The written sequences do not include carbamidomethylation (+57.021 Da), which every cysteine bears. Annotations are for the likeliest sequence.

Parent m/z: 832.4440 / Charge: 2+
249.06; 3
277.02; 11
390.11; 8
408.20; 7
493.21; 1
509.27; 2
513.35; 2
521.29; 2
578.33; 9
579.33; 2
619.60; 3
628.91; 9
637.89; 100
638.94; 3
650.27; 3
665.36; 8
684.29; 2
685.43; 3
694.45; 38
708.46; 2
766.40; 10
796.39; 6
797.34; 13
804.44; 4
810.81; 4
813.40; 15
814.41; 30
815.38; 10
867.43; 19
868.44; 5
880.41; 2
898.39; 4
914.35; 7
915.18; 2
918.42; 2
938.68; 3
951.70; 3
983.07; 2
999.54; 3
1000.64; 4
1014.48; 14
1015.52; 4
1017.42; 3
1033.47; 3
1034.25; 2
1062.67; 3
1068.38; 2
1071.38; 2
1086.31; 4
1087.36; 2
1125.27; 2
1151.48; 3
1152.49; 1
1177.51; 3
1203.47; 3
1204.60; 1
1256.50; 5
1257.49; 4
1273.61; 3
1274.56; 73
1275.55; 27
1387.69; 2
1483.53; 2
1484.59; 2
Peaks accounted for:
y3 408.20
y4 521.29
y5 578.33
y6 665.36
y7 766.40
y8 867.43
y9 1014.48
y10 1177.51
y11 1274.56
y11^2 637.89
y12 1387.69
y12^2 694.45
b2 277.02
b3 390.11
b5 650.27
b6 797.34
b7 898.39
b8 999.54
b9 1086.31
b11 1256.50
y11-18^2 628.91
b7-18 880.41
a2 249.06
y5 iso1 579.33
y8 iso1 868.44
y9 iso1 1015.52
b9 iso1 1087.36
b11 iso1 1257.49
y11 iso1 1275.55
Likeliest peptide: FEIPYFTTSGIQVR[Label:13C(6)]
P(correct): 0.99
PTMs: a heavy SILAC label on R14
Molecular formula: C72[13C]6H116N18O22
Monoisotopic mass: 1662.8713 Da
Precursor mass error: +1.3 ppm
Share of listed intensity explained: 74%
Cleavages seen: 10 of 13
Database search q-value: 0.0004

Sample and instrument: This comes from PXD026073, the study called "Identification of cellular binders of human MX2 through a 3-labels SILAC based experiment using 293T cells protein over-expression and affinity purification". The sample was prepared from Homo sapiens. Recorded for this sample: strain: 293T; material: cell lysate; extract: streptavidin affinity purification. Proteins were digested with trypsin. Instrument: LTQ Orbitrap Velos. Expect fragment mass errors of up to 0.5 m/z.